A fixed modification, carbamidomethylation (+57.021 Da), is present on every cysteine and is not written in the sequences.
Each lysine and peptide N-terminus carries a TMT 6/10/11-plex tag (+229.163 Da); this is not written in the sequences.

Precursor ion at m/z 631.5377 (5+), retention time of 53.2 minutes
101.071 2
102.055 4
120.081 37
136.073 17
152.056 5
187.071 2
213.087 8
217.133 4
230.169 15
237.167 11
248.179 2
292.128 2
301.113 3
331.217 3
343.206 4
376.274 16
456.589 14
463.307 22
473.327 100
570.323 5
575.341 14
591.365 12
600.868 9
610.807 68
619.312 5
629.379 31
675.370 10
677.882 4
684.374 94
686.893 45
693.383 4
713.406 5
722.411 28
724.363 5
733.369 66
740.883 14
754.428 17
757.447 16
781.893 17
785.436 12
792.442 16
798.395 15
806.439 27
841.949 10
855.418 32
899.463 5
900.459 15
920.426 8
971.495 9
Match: TMIIS[Phospho]PERLDPFADGGKTPDPK at M+1 [very strong]
Mods: phosphorylation on S5; Chemical formula: C129[13C]12H230N30[15N]3O43PS; Theoretical neutral mass: 3151.6597 Da; Cleavages seen: 13 of 21; Residues the ladder does not order: M2-I3, I4-S5, P6-R8, L9-D10, G16-T18, P19-D20
Peaks accounted for: immonium E (102.055), immonium F (120.081), int(AD) (187.071), int(DP) (213.087), whole tag (230.169), y2++ (237.167), int(ADGG) (301.113), b1 (331.217), y4++ (343.206), y1 (376.274), y2 (473.327), b8-H3PO4++ (570.323), b3 (575.341), y7++ (600.868), b8++ (619.312), y8++ (629.379), y9-H2O++ (677.882), b10-H3PO4++ (684.374), y9++ (686.893), y10-H2O++ (713.406), y10++ (722.411), b10-H2O++ (724.363), b10++ (733.369), b5-H3PO4 (757.447), b11++ (781.893), b12-H3PO4++ (806.439), b13-H3PO4++ (841.949), b5 (855.418), b14-H3PO4++ (899.463)

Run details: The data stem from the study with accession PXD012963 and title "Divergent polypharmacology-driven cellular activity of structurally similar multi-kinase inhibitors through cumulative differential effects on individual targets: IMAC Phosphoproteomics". Material from Homo sapiens was analysed. Recorded for this sample: strain: NCI-H1155; material: cells; health: lung cancer cell line; dose: 1 µM; time: 3 h; extract: IMAC phosphopeptide enrichment; tmt channels: DMSO vehicle, foretinib, cabozantinib (duplicates each). The proteins underwent trypsin digestion. MS used: Q Exactive.